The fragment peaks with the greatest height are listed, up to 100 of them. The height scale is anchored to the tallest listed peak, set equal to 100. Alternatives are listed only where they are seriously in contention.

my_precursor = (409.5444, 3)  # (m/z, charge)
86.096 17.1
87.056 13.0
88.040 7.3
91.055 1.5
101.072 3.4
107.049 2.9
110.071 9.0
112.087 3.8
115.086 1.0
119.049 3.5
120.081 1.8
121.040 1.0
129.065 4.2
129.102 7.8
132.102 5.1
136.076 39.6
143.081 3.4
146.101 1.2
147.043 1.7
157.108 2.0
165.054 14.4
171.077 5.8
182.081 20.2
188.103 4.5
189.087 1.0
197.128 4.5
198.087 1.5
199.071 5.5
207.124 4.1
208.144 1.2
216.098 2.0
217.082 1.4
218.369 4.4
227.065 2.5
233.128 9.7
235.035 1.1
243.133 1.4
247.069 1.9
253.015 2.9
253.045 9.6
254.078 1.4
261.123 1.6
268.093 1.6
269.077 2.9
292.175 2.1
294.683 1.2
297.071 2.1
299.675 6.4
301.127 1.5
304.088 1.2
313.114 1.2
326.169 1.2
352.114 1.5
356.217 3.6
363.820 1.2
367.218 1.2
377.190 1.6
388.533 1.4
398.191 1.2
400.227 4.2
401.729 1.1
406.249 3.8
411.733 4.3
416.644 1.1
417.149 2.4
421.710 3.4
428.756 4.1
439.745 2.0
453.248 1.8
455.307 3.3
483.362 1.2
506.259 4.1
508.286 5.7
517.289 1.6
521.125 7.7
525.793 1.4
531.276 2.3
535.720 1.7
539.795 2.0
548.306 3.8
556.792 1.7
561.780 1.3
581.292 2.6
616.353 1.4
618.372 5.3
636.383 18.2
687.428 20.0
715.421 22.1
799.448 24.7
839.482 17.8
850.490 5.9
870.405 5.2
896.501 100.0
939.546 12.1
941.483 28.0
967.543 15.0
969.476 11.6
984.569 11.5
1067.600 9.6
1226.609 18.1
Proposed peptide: NTDPYKRAVY [very strong]
Chemical formula: C55H83N15O17
Precursor error: +1.8 ppm
Matched intensity: 45%
Backbone bonds with an ion: 7 of 9
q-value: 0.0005
Taxon: Homo sapiens
Measured neutral mass: 1225.611 Da
Residues whose order the peaks leave open: R7-V9
Marked peaks:
a(1)	87.056
imm(D)	88.040
imm(R-NH3)	112.087
imm(Y)	136.076
y(1)	182.081
a(2)	188.103
b(2)-H2O	198.087
b(2)-NH3	199.071
b(2)	216.098
b(3)-H2O	313.114
y(6) 2+	400.227
int. KRAV	455.307
y(4)	508.286
y(9) 2+	556.792
int. PYKRA	616.353
y(5)	636.383
int. PYKRAV	715.421
y(6)	799.448
y(7)	896.501
prec	1226.609

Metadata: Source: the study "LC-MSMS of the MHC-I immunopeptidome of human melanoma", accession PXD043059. The material is from Homo sapiens. Sample details: extract: MHC class I immunoprecipitated peptides. The experiment did not involve protease digestion of the sample. The spectra were recorded on orbitrap.